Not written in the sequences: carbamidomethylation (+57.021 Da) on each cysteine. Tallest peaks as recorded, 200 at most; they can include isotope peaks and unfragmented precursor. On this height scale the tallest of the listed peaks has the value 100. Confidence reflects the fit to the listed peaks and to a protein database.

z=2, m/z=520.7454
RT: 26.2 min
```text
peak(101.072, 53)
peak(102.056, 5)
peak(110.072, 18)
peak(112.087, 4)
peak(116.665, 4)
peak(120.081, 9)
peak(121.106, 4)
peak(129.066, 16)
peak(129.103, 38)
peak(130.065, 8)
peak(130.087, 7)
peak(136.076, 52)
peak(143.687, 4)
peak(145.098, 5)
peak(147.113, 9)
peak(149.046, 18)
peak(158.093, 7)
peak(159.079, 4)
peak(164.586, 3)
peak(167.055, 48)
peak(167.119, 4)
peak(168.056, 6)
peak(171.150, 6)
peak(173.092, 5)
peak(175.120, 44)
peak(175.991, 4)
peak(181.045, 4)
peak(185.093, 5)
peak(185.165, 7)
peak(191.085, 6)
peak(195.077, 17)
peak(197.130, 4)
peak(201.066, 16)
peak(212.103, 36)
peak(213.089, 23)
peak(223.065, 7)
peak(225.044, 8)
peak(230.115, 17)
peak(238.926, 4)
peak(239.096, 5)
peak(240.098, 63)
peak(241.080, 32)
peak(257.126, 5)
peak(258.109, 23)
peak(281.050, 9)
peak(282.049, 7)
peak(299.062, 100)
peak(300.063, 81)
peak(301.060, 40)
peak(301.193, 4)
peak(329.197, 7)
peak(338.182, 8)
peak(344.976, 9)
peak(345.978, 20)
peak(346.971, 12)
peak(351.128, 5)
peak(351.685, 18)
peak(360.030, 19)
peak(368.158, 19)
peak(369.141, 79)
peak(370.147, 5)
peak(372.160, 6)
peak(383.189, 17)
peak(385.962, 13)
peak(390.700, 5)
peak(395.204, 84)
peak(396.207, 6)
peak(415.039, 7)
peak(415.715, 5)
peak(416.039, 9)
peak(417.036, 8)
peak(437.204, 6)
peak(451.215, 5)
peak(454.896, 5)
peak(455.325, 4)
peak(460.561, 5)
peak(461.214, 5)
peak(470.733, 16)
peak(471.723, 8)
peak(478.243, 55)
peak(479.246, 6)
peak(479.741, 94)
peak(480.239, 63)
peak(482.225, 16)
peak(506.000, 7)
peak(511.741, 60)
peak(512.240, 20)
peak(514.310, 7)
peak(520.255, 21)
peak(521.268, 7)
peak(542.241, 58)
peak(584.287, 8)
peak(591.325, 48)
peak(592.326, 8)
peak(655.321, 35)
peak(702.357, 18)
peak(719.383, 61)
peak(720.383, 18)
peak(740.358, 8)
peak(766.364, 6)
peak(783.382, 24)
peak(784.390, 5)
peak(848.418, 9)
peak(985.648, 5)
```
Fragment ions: y1 (175.120), y2 (338.182), y3 (395.204), y4 (542.241), y5 (655.321), y6 (783.382), b2 (258.109), y1-NH3 (158.093), y4-CH4SO (478.243), y5-CH4SO (591.325), y6-CH4SO (719.383), b2-H2O (240.098), b2-NH3 (241.080), b3-H2O (368.158), b3-NH3 (369.141), b4-NH3 (482.225), a1 (101.072), a2 (230.115), parent-H2O++ (511.741), E immonium (102.056), R-NH3 immonium (112.087), Y immonium (136.076), b3-NH3 M+1 (370.147), y3 M+1 (396.207), y4-CH4SO M+1 (479.246), parent-H2O++ M+1 (512.240), y5-CH4SO M+1 (592.326), y6-CH4SO M+1 (720.383), y6 M+1 (784.390)
Peptide call: QEQLM[Oxidation]GYR (0.99)
PTMs: oxidation on M5
Monoisotopic mass: 1039.4757 Da
Precursor mass error: +0.5 ppm
Backbone bonds with an ion: 6 of 7
From protein: E3 SUMO-protein ligase CBX4 (CBX4, O00257)
Location: 63-70
Protein's organism: Homo sapiens
Neutral mass: 1039.476 Da
Residues the ladder does not order: Q1-E2

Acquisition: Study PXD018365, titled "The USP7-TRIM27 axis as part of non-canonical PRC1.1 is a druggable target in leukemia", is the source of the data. Organism(s): Homo sapiens. Sample details: strain: K562; genotype: expressing GFP-RING1B; treatment: vehicle (DMSO); extract: GFP-Trap pull-down. enzyme=trypsin. Instrument used: Q Exactive. Fragmentation used: HCD.